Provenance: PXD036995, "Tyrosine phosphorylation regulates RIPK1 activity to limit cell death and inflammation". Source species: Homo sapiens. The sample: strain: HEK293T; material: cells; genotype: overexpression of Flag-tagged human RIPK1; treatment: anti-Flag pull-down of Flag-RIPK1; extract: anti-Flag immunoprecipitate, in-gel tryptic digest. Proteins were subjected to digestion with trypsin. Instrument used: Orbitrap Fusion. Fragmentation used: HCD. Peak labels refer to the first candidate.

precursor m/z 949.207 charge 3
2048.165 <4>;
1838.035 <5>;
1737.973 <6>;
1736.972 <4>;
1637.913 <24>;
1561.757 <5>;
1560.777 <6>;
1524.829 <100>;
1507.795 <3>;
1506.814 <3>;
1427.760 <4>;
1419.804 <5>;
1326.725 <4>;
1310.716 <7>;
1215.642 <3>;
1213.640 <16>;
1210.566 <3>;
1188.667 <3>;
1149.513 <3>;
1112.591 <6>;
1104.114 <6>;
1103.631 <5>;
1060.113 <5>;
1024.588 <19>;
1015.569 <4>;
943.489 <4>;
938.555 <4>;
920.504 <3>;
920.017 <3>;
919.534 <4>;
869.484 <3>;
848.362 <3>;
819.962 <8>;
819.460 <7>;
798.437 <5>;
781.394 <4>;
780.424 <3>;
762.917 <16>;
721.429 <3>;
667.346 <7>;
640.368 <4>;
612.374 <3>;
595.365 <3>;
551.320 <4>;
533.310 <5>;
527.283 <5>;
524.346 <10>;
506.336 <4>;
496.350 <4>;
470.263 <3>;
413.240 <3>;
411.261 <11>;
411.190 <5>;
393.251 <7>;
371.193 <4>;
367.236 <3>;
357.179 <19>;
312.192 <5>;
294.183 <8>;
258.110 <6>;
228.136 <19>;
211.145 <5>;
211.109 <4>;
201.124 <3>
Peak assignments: 201.12 is internal LS; 211.11 is b2-NH3+; 211.15 is internal PL; 228.14 is b2+; 258.11 is internal QE; 294.18 is internal PLT-H2O; 312.19 is internal PLT; 357.18 is b3+; 371.19 is internal QEL; 411.26 is internal PLTV; 413.24 is internal ELGL; 470.26 is b4+; 524.35 is internal PLTVL; 527.28 is b5+; 612.37 is a6+; 640.37 is b6+; 762.92 is y13++; 780.42 is b8-H2O+; 798.44 is b8+; 819.46 is y14++; 819.96 is y14++ isotope; 938.56 is y8+; 1015.57 is y18-H2O++; 1024.59 is y18++; 1060.11 is y19++; 1103.63 is y20++; 1112.59 is y9+; 1188.67 is y22++; 1213.64 is y10+; 1326.73 is y11+; 1427.76 is y12+; 1506.81 is y13-H2O+; 1507.80 is y13-NH3+; 1524.83 is y13+; 1637.91 is y14+; 1736.97 is y15+; 1737.97 is y15+ isotope; 1838.04 is y16+; 2048.17 is y18+
Peptide call: VQELGLSAPLTVLPTITC[Propionamide]GHTIEILR
Posterior probability: 90%
Modified residues: propionamide on C18
Calculated monoisotopic mass: 2844.5783 Da
Intensity explained: 78%
Bonds covered: 16 of 25
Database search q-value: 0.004
Protein match: Cystathionine beta-synthase (CBS, P35520)
Protein positions: 414-439
Organism: Homo sapiens
Precursor neutral mass: 2844.599 Da